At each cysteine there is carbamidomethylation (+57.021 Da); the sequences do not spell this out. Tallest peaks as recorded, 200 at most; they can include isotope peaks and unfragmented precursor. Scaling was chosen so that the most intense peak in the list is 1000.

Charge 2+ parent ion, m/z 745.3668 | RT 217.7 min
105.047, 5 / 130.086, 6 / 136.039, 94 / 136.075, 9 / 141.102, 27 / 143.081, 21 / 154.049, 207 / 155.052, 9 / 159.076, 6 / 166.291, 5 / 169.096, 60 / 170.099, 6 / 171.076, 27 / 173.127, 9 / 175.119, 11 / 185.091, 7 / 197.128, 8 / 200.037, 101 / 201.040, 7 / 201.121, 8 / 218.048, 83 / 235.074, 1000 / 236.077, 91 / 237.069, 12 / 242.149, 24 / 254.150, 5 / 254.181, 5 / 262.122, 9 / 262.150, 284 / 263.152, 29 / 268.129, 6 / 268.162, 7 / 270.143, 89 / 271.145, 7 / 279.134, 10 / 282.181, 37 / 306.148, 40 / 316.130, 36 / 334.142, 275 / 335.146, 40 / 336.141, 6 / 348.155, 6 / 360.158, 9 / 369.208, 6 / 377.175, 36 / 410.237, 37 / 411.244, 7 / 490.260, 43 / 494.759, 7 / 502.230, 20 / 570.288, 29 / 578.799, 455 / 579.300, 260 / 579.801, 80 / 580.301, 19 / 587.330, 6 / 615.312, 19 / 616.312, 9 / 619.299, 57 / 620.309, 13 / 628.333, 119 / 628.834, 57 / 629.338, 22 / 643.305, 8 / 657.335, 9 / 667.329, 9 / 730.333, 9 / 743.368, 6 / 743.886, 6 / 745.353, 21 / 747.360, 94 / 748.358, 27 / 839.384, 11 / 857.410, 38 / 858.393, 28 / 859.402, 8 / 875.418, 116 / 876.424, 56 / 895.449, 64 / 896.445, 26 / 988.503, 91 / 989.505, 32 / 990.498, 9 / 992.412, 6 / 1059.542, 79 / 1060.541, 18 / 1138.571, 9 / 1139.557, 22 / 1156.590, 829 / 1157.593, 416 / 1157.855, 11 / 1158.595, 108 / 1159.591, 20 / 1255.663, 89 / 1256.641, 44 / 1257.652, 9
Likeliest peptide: SM(+15.99)VPALQQELDSR (confident, 99%)
Molecular formula: C61H104N18O23S
Intensity explained: 86%
Backbone bonds with an ion: 11 of 12
Organism: Homo sapiens
Observed mass: 1488.719 Da
Order taken from the database: S1-M2
Identified fragments: 175.119 = y1 | 262.150 = y2 | 377.175 = y3 | 490.260 = y4 | 619.299 = y5 | 747.360 = y6 | 875.418 = y7 | 988.503 = y8 | 494.759 = y8(2+) | 1059.542 = y9 | 1156.590 = y10 | 578.799 = y10(2+) | 1255.663 = y11 | 628.333 = y11(2+) | 235.074 = b2 | 334.142 = b3 | 502.230 = b5 | 615.312 = b6 | 743.368 = b7 | 730.333 = y6-NH3 | 857.410 = y7-H2O | 858.393 = y7-NH3 | 1138.571 = y10-H2O | 1139.557 = y10-NH3 | 570.288 = y10-NH3(2+) | 171.076 = b2-CH4SO | 270.143 = b3-CH4SO | 316.130 = b3-H2O | 306.148 = a3 | 141.102 = internal-PA-CO | 169.096 = internal-PA | 197.128 = internal-VP | 242.149 = internal-LQ | 282.181 = internal-PAL | 410.237 = internal-PALQ | 170.099 = internal-PA isotope | 236.077 = b2 isotope | 263.152 = y2 isotope | 271.145 = b3-CH4SO isotope | 335.146 = b3 isotope | 411.244 = internal-PALQ isotope | 579.300 = y10(2+) isotope | 579.801 = y10(2+) 2nd isotope | 580.301 = y10(2+) 3rd isotope | 616.312 = b6 isotope | 628.834 = y11(2+) isotope | 629.338 = y11(2+) 2nd isotope | 748.358 = y6 isotope | 859.402 = y7-NH3 isotope | 876.424 = y7 isotope | 989.505 = y8 isotope | 1060.541 = y9 isotope | 1157.593 = y10 isotope | 1158.595 = y10 2nd isotope | 1159.591 = y10 3rd isotope

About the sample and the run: Source organism: Homo sapiens. Fragmented by HCD.